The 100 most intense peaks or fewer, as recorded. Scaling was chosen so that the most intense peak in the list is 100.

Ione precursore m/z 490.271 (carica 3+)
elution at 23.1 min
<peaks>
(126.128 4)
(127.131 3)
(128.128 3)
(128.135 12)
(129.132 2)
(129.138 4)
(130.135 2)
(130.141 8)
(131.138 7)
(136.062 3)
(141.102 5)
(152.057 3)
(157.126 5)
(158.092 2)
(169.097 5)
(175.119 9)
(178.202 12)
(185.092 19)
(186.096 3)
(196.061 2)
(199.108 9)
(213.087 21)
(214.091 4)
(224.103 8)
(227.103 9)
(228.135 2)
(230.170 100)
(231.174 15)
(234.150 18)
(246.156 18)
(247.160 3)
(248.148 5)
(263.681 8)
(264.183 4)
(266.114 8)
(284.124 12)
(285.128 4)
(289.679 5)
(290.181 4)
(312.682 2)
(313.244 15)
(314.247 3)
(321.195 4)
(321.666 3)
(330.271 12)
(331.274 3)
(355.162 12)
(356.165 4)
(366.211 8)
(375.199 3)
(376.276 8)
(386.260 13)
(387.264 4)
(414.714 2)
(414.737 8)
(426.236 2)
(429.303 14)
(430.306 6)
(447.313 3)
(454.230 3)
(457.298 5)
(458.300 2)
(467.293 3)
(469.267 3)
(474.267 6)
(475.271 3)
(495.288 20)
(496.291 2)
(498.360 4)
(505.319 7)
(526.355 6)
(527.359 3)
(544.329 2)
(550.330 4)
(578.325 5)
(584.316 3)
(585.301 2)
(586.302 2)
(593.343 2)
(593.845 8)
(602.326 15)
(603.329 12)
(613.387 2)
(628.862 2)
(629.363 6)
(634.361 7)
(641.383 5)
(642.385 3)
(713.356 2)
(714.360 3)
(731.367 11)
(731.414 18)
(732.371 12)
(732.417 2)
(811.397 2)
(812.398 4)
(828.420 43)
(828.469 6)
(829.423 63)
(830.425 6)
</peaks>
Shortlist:
  DPAK[+229.1629]PEQVEAR, probability 99%
PTMs: a TMT 6/10/11-plex tag on K4; Explained intensity: 51%; Bond coverage: 9 of 10; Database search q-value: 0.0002; Protein's organism: Mus musculus; Order taken from the database: D1-P2
Marked peaks: reporter ion at 126.128 | reporter ion at 127.131 | reporter ion at 128.128 | reporter ion at 128.135 | reporter ion at 129.132 | reporter ion at 129.138 | reporter ion at 130.135 | reporter ion at 130.141 | reporter ion at 131.138 | y1-NH3 at 158.092 | y1 at 175.119 | a2 at 185.092 | a2+i at 186.096 | b2 at 213.087 | b2+i at 214.091 | cleaved tag at 230.170 | cleaved tag+i at 231.174 | y2 at 246.156 | y2+i at 247.160 | b3-H2O at 266.114 | b3 at 284.124 | b3+i at 285.128 | b4-NH3^2 at 312.682 | b4^2 at 321.195 | int PEQ at 355.162 | int PEQ+i at 356.165 | y3 at 375.199 | y7^2 at 414.714 | int PEQV at 454.230 | y4 at 474.267 | y4+i at 475.271 | int PAK[+229.1629] at 526.355 | int PAK[+229.1629]+i at 527.359 | y5-H2O at 584.316 | y5-NH3 at 585.301 | y8^2 at 593.343 | y5 at 602.326 | y5+i at 603.329 | a4 at 613.387 | y9^2 at 628.862 | b4 at 641.383 | b4+i at 642.385 | y6-H2O at 713.356 | y6 at 731.367 | y7-NH3 at 811.397 | y7 at 828.420

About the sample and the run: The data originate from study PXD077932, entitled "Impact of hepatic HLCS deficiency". The sample was prepared from Mus musculus. Liver lysed in 8 M urea/TEAB, digested with LysC and trypsin, TMT 10-plex labelled, basic pH reverse-phase fractionation into 24 fractions, each run 2 h on Easy nLC 1200 with Orbitrap Fusion Lumos, HCD MS2. Experimental condition: run type: fraction series; material: liver; genotype: Hlcs floxed; time: 24 h fasted; tmt mix: eGFP-injected control and iCre-injected Hlcs liver knockout; fraction: 18. Digestion: trypsin. Instrument: Orbitrap Fusion Lumos (fragmentation by HCD).